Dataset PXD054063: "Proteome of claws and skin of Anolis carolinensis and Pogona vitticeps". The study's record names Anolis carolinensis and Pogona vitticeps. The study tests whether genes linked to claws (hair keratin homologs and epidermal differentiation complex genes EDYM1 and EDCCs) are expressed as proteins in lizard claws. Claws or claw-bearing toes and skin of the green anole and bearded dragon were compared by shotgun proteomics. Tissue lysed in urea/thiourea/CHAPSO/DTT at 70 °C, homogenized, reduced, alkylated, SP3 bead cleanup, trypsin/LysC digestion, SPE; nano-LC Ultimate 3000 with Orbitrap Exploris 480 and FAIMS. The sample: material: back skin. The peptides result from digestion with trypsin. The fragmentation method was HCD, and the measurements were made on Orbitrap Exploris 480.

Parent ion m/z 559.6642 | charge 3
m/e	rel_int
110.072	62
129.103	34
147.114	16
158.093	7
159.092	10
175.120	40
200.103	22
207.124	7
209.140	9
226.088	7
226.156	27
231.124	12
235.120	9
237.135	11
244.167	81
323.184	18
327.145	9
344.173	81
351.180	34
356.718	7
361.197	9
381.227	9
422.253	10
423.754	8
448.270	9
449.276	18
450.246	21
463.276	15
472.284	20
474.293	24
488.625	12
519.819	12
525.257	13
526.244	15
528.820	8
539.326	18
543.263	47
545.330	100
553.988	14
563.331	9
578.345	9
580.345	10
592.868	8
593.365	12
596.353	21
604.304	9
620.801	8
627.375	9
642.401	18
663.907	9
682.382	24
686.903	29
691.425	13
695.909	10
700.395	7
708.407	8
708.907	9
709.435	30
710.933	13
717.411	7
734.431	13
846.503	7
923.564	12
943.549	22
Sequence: GGVHVK[Carbamyl]LPHLSKHPK 75% / [Carbamyl]-GGVHVKLPHLSKHPK 10% / something else 15%
Positional isomers that this scan does not fully resolve.
Protein: Creatine kinase M-type (CKM, A0A6J0T6F6)
Location: 293-307
Protein's organism: Pogona vitticeps
Fragment matches (top candidate): 110.072 Imm-H; 129.103 y1-18; 147.114 y1; 226.156 y2-18; 244.167 y2; 323.184 a4; 351.180 b4; 381.227 y3; 422.253 a5; 423.754 y7^2; 450.246 b5; 463.276 y8-18^2; 472.284 y8^2; 488.625 y12^3; 519.819 y9-18^2; 528.820 y9^2; 553.988 precursor-17^3; 563.331 int(PHLSK); 578.345 y5-18; 596.353 y5; 663.907 y11^2; 691.425 y6-18; 700.395 int(PHLSKH); 708.407 b13-18^2; 708.907 b13-17^2; 709.435 y6; 717.411 b13^2; 734.431 b7; 846.503 y7; 943.549 y8